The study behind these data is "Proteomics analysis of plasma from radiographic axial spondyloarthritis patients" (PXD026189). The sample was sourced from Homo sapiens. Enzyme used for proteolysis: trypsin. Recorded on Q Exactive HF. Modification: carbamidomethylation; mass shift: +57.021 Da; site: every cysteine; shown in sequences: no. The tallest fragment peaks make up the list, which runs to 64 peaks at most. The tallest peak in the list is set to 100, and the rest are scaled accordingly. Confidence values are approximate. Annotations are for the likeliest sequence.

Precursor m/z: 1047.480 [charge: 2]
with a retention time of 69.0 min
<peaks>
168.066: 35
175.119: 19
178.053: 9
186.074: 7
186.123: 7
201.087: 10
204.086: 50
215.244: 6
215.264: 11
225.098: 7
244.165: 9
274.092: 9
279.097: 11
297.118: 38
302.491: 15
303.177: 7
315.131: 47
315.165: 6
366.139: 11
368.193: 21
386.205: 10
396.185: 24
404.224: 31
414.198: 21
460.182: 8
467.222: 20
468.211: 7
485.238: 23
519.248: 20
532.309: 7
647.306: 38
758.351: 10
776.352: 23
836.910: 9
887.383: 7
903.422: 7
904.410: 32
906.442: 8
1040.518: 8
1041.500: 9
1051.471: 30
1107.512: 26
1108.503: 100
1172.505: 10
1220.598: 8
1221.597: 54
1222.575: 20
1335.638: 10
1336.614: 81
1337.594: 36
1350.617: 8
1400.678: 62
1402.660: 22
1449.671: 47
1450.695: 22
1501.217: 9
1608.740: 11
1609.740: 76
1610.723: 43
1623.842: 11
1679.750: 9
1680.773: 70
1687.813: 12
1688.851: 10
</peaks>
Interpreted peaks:
175.119	y1
201.087	b2
297.118	b3-H2O
303.177	y2
315.131	b3
386.205	a4
396.185	b4-H2O
404.224	y3
414.198	b4
467.222	b5-H2O
468.211	b5-NH3
485.238	b5
519.248	y4
647.306	y6
758.351	b7
776.352	y7
887.383	y8-NH3
904.410	y8
1051.471	y9
1108.503	y10
1221.597	y11
1336.614	y12
1449.671	y13
1609.740	y14
1680.773	y15
Suggested sequence: EANVACLDLGFQQ(deam)GADTQR, confident, 99%
Modified residues: deamidation on Q13
Calculated mass: 2092.9484 Da
Share of listed intensity explained: 59%
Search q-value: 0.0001
Neutral mass: 2092.945 Da
Stretches of unproven order: E1-A2, G14-A15